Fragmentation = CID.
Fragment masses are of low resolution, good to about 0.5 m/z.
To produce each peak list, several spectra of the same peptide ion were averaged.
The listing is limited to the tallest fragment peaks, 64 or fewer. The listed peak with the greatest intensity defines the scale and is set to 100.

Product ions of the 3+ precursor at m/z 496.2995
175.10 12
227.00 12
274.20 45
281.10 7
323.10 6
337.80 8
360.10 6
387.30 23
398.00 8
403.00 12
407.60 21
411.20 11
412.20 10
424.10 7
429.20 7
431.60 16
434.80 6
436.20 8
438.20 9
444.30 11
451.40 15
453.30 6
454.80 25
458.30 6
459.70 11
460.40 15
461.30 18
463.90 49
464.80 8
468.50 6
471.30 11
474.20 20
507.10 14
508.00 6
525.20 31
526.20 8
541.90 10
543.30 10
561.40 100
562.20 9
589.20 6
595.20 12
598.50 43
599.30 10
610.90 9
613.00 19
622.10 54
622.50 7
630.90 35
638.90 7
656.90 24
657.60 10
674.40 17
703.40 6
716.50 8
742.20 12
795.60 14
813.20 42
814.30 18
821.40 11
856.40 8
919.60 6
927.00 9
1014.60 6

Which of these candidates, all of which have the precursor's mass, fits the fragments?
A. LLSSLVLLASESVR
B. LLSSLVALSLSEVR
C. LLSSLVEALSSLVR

C - LLSSLVEALSSLVR. b and y ions matched: 6 for A, 7 for B and 15 for C.

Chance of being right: 99%
Annotated peaks: 175.10 [y1], 274.20 [y2], 387.30 [y3], 474.20 [y4], 561.40 [y5], 281.10 [y5++], 674.40 [y6], 337.80 [y6++], 438.20 [y8++], 630.90 [y12++], 227.00 [b2], 407.60 [b8++], 463.90 [b9++], 656.90 [b13++], 543.30 [y5-H2O], 856.40 [y8-H2O], 454.80 [b9-H2O++], 541.90 [b11-H2O++], 598.50 [b12-H2O++]